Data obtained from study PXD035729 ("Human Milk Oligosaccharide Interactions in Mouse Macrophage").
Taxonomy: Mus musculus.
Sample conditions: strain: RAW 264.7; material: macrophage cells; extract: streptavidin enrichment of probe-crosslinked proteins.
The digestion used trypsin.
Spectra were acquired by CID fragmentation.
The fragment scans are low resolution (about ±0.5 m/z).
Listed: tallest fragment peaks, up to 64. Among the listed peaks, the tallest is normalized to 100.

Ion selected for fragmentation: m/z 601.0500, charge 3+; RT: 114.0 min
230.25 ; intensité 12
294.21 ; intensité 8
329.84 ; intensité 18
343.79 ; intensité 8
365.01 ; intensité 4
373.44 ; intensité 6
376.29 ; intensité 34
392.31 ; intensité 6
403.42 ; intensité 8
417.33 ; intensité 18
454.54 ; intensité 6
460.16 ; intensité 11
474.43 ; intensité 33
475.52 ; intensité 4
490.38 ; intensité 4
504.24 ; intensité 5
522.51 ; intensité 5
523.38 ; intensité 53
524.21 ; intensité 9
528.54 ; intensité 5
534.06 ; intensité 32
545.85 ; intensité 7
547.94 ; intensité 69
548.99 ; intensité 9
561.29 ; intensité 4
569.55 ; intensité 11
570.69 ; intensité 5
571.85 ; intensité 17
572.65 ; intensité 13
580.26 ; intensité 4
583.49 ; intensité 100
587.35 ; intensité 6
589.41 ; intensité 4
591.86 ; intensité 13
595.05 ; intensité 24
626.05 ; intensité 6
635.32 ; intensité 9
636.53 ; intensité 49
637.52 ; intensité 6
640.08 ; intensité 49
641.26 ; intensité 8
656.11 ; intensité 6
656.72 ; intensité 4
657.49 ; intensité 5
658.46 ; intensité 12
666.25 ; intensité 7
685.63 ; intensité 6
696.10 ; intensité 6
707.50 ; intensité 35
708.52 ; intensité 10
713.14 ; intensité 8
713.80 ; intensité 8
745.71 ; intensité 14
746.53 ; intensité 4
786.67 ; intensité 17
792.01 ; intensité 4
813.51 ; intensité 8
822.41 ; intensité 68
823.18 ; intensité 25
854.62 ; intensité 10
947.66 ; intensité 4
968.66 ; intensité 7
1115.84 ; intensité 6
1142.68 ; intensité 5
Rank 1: [+229.1629]-K[+229.1629]VFNFALFK[+229.1629], 99%
Modified residues: a TMT 6/10/11-plex tag on the N-terminus, a TMT 6/10/11-plex tag on K1 and a TMT 6/10/11-plex tag on K9
Calculated mass: 1800.1270 Da
Precursor error: +0.6 ppm
Share of listed intensity explained: 56%
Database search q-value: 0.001
Protein match: Monocarboxylate transporter 10 (Slc16a10, Q3U9N9)
Location: 278-286
Organism: Mus musculus
Peak assignments: y1 at 376.29, y2 at 523.38, y3 at 636.53, y4 at 707.50, y5 at 854.62, y6 at 968.66, b1 at 587.35, b1++ at 294.21, b2++ at 343.79, b3++ at 417.33, b4 at 947.66, b4++ at 474.43, b5++ at 547.94, b6++ at 583.49, b7++ at 640.08, a2 at 658.46, parent-H2O+++ at 595.05, y2 13C at 524.21, y3 13C at 637.52, y4 13C at 708.52